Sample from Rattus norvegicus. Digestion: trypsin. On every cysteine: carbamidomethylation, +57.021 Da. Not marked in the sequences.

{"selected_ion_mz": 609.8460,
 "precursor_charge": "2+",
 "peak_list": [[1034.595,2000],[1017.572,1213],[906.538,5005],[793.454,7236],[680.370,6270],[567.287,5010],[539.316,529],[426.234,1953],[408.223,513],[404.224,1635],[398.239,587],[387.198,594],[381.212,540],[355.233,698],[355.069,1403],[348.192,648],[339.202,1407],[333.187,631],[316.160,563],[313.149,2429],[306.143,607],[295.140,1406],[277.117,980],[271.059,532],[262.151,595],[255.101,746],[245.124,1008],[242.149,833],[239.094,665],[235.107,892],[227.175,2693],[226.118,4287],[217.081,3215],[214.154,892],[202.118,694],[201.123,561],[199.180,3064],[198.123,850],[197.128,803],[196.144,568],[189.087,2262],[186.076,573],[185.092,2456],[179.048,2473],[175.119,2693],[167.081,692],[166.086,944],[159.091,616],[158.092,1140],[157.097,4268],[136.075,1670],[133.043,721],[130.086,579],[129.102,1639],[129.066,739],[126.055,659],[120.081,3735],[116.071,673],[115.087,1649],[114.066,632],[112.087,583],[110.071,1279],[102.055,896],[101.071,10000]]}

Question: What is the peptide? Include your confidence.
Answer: SPQLLIYAASR - 99%

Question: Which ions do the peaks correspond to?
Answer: imm. Q 101.071, y7 793.454, y6 680.370, y5 567.287, y8 906.538, internal-PQ 226.118, a2 157.097, internal-LL-CO 199.180, y1 175.119, internal-LL 227.175, b2 185.092, b3 313.149, y9 1034.595, b4 426.234, imm. Y 136.075, y4 404.224, internal-PQL 339.202, b3-H2O 295.140, y9-NH3 1017.572, y1-NH3 158.092, y2-NH3 245.124, internal-QL-CO 214.154, internal-YA 235.107, internal-PQ-CO 198.123, internal-QL 242.149, internal-QLL 355.233, b2-H2O 167.081, internal-IYA 348.192, y3 333.187, internal-YAA 306.143, y2 262.151, y4-NH3 387.198, a4 398.239, imm. R-NH3 112.087, y3-NH3 316.160, b5 539.316, b4-H2O 408.223

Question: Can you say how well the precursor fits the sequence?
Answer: The calculated m/z comes out at 609.8457, for an error of +0.5 ppm.